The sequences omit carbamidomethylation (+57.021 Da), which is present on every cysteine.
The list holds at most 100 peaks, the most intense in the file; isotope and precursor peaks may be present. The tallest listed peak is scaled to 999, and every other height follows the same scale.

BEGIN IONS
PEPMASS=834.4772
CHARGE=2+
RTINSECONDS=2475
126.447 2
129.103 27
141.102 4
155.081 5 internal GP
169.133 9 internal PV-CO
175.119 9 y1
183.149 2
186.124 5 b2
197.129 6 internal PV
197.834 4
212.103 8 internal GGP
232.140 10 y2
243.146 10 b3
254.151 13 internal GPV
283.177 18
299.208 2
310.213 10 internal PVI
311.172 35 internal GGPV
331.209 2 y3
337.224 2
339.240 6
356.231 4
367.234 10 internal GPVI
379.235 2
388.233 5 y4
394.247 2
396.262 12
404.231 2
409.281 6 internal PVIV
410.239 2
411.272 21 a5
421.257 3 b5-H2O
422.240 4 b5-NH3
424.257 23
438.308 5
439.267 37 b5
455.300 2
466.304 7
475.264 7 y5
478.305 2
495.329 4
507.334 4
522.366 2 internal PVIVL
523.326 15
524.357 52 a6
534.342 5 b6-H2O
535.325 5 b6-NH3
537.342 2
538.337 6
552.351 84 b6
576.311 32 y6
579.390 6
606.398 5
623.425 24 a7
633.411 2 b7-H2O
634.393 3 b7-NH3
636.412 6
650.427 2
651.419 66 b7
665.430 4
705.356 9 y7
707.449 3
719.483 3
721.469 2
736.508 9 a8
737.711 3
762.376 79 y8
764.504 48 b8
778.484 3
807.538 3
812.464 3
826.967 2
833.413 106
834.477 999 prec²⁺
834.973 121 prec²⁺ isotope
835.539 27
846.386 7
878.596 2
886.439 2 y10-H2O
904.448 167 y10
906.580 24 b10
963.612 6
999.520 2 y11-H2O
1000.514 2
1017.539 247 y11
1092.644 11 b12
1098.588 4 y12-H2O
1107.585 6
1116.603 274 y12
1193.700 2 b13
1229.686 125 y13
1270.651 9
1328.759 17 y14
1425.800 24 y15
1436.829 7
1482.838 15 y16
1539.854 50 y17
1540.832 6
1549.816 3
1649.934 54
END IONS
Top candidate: KGGPVIVLAAGETSGVGR, probability 99%
Mass error: +1.9 ppm | Explained intensity: 86% | Bonds covered: 16 of 17 | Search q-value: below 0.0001 | Precursor neutral mass: 1666.940 Da

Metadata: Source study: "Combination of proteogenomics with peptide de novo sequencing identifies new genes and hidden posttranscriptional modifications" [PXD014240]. organism=Sordaria macrospora. Sample conditions: strain: R19027 (wild type); genotype: wild type; genome: PRJNA391581; material: mycelium; time: 7 days; medium: BMM liquid medium; method: trypsin digestion, pH 8. Protease used: trypsin.